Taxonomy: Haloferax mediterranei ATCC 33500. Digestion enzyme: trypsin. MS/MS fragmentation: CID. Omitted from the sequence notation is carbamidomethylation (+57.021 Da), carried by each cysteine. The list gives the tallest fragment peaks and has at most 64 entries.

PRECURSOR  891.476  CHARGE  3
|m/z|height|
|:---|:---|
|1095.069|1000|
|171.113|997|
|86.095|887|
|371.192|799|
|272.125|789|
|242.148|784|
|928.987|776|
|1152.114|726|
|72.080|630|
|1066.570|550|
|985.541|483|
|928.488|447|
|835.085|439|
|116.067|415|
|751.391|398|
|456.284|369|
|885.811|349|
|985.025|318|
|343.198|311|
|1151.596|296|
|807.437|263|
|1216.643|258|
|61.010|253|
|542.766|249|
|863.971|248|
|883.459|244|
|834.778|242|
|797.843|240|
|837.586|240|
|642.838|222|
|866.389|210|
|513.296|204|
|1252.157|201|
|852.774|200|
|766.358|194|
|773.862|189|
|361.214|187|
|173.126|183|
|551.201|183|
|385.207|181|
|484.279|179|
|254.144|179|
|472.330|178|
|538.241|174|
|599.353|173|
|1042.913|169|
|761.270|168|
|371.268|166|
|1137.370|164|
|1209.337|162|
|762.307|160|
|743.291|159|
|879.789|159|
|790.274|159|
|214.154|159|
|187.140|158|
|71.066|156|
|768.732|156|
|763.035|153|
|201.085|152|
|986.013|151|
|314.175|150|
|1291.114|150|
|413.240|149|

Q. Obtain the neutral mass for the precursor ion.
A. Mass (neutral) 2671.406 Da, computed as (m/z − 1.00728) × 3.

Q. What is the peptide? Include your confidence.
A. VAAELGYLELIESGTTTVVDHLSVR, probability 99%

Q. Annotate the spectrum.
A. 361.21 = y3; 413.24 = y7++; 513.30 = y9++; 642.84 = y12++; 807.44 = y15++; 863.97 = y16++; 928.49 = y17++; 985.03 = y18++; 1066.57 = y19++; 1095.07 = y20++; 1151.60 = y21++; 834.78 = y23+++; 171.11 = b2; 242.15 = b3; 371.19 = b4; 484.28 = b5; 456.28 = y4-H2O; 214.15 = a3; 343.20 = a4; 885.81 = precursor-NH3+++; 201.09 = int(AE); 272.13 = int(AAE); 385.21 = int(AAEL); 72.08 = V immonium; 86.10 = L/I immonium; 928.99 = y17++ M+1